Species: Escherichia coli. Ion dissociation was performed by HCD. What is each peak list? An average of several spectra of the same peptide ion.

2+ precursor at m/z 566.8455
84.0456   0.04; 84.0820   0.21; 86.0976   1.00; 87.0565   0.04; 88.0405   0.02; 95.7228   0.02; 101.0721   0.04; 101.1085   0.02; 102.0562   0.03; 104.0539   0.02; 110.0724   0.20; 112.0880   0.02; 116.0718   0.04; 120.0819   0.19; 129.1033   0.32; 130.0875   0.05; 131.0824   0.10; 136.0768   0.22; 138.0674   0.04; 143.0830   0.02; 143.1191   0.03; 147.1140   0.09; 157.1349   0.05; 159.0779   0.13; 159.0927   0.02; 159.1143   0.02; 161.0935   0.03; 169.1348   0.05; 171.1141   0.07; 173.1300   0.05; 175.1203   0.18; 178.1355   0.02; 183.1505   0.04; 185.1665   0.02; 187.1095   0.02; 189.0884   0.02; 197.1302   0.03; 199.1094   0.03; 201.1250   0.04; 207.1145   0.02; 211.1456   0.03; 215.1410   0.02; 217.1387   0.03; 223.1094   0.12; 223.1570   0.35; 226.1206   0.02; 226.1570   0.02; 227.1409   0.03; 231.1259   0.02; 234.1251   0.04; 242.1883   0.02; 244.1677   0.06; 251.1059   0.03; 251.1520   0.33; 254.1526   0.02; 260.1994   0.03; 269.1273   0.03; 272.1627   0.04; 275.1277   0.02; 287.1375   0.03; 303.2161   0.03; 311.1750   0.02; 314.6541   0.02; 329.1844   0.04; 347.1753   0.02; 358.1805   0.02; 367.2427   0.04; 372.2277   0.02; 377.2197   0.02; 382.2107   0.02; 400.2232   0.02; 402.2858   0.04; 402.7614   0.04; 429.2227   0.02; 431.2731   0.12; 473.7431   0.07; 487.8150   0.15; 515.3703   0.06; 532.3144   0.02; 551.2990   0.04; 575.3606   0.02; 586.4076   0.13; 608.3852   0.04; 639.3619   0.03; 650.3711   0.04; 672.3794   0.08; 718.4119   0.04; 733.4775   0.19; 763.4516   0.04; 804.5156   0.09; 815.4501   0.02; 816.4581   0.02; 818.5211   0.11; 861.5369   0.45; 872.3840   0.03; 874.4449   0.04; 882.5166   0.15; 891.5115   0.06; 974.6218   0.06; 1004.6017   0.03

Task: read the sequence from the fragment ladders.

The neutral mass of the precursor (m/z 566.8455, 2+) is 1131.676 Da.

y series | from C-terminus | start H2O + H+ (19.018):
y1 175.1203: +156.1025 = R
y2 303.2161: +128.0958 = K
y3 402.2858: +99.0697 = V
y4 515.3703: +113.0845 = L/I
y5 586.4076: +71.0373 = A
y6 733.4775: +147.0699 = F
y7 804.5156: +71.0381 = A
y8 861.5369: +57.0213 = G
y9 974.6218: +113.0849 = L/I
Difference between MH+ and the last y ion: 158.06 = a gap, perhaps A + S, or G + T

The b series goes from the N-terminus, and its starting value is a proton (1.007):
b2 159.0779: +158.0706 = a gap, perhaps A + S, or G + T
b3 272.1627: +113.0848 = L/I
b4 329.1844: +57.0217 = G
b5 400.2232: +71.0388 = A

The steps fix [158.0706]LGAFALVKR, where a mass stands for residues that they leave open. L is written for L/I.

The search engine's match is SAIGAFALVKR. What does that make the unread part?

The gap of 158.0706 is SA, calculated 158.069.
Its calculated mass is 1131.676 Da, and the precursor gives 1131.676.

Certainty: 0.99
Peak labels: 84.08: imm. K-NH3; 86.10: imm. L/I; 101.11: imm. K; 112.09: imm. R-NH3; 120.08: imm. F; 131.08: a2; 143.12: int. IG-CO; 159.08: b2; 171.11: int. IG; 175.12: y1; 244.17: a3; 254.15: b3-H2O; 272.16: b3; 303.22: y2; 311.18: b4-H2O; 329.18: b4; 347.18: int. GAFA; 367.24: y6(2+); 372.23: a5; 382.21: b5-H2O; 400.22: b5; 402.29: y3; 402.76: y7(2+); 431.27: y8(2+); 487.82: y9(2+); 515.37: y4; 586.41: y5; 733.48: y6; 804.52: y7; 861.54: y8; 974.62: y9